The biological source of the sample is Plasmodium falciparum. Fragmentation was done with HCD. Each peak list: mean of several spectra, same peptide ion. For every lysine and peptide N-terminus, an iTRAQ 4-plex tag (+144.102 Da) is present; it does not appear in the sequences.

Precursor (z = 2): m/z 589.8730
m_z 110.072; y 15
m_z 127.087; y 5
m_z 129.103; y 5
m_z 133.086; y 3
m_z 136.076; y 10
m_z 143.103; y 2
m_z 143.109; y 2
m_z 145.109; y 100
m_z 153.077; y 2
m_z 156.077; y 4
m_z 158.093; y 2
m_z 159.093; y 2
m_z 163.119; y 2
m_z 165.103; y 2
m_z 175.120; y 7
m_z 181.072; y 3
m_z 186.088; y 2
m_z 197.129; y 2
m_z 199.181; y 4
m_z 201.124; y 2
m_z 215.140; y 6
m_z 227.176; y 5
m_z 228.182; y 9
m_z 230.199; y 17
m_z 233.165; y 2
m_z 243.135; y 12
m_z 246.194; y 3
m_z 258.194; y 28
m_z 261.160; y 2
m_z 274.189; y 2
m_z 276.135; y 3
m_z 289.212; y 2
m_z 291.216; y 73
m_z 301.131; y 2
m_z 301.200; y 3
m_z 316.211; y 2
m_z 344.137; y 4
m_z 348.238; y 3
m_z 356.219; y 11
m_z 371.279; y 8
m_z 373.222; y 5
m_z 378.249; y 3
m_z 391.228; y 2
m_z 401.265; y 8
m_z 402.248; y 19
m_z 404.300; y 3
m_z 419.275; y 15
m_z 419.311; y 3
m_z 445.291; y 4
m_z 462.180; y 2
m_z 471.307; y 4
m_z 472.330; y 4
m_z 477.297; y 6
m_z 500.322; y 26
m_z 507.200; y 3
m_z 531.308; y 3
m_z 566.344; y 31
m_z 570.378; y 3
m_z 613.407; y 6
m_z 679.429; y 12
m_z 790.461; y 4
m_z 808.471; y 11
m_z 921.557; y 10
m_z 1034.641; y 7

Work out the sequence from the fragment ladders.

The precursor appears at m/z 589.8730 with charge 2+; its neutral mass is 1177.731 Da.

y ladder, read from the C-terminal end, beginning with water plus a proton (19.018):
y1 291.216: +272.198 = K(+144.10)
y2 419.275: +128.059 = Q
y3 566.344: +147.069 = F
y4 679.429: +113.085 = L/I
y5 808.471: +129.042 = E
y6 921.557: +113.086 = L/I
Remainder from the last y ion to MH+: 257.18 = L/I with the terminal +144.10

Beginning at a proton (1.007), read the b ions from the N-terminus:
b1 258.194: +257.187 = L/I with the terminal +144.10
b2 371.279: +113.085 = L/I
b3 500.322: +129.043 = E
b4 613.407: +113.085 = L/I
From the final b ion to the full peptide (MH+, water subtracted): 547.32 = a gap of unknown composition

We match the spectrum to IIEIFQK, calculated mass 1177.731 Da. The masses do not tell L from I, so that choice is not read from the ladders.

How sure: high
Interpreted peaks: 291.22 (y(1) +K); 419.28 (y(2) +Q); 566.34 (y(3) +F); 679.43 (y(4) +I); 808.47 (y(5) +E); 921.56 (y(6) +I); 258.19 (b(1) +I); 371.28 (b(2) +I); 500.32 (b(3) +E); 613.41 (b(4) +I); 274.19 (y(1)-NH3); 401.27 (y(2)-H2O); 402.25 (y(2)-NH3); 790.46 (y(5)-H2O); 230.20 (a(1)); 472.33 (a(3)); 215.14 (internal IE-CO); 233.17 (internal IF-CO); 243.14 (internal IE); 261.16 (internal IF); 276.14 (internal FQ); 356.22 (internal IEI); 145.11 (tag ion)